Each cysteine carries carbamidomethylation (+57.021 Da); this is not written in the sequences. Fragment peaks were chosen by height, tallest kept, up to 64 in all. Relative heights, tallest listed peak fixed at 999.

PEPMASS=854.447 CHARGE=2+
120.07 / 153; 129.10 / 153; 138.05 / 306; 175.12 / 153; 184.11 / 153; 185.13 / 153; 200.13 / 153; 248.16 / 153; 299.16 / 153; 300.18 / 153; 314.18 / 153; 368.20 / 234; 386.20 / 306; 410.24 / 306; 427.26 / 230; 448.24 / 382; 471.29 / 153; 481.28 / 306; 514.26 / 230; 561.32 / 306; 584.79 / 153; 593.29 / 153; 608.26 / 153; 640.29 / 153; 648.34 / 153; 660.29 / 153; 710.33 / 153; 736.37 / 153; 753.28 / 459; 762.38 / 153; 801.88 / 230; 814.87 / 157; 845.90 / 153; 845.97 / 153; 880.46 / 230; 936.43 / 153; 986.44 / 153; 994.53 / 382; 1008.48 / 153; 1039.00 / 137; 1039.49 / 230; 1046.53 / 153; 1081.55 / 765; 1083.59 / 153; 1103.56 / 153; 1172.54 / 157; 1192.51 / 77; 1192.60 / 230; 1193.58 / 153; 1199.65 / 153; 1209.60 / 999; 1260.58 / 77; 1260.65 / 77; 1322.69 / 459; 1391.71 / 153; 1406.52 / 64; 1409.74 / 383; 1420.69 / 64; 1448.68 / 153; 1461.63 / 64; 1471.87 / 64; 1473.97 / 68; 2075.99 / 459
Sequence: ALNSLQSNFATIEATK
ID confidence: 0.99
Elemental formula: C74H122N20O26
Share of listed intensity explained: 43%
Order not fixed by the main ion series: A1-L2, N8-A10, E13-A14, T15-K16
Matched peaks: 1209.60 is y11, 1081.55 is y10, 1322.69 is y12, 1409.74 is y13, 448.24 is y4, 994.53 is y9, 386.20 is b4, 481.28 is b5-H2O, 561.32 is y5, 368.20 is b4-H2O, 1192.60 is y11-NH3, 129.10 is y1-H2O, 185.13 is b2, 248.16 is y2, 762.38 is y14++, 1046.53 is b10, 1391.71 is y13-H2O, 1260.65 is b12

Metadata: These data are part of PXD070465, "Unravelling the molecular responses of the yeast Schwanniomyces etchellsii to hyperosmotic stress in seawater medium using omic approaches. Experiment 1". Recorded for this sample: organism: Schwanniomyces etchellsii; strain: CECT 11406; material: yeast cells. Proteolytic enzyme: trypsin. Acquisition instrument: TripleTOF 6600+.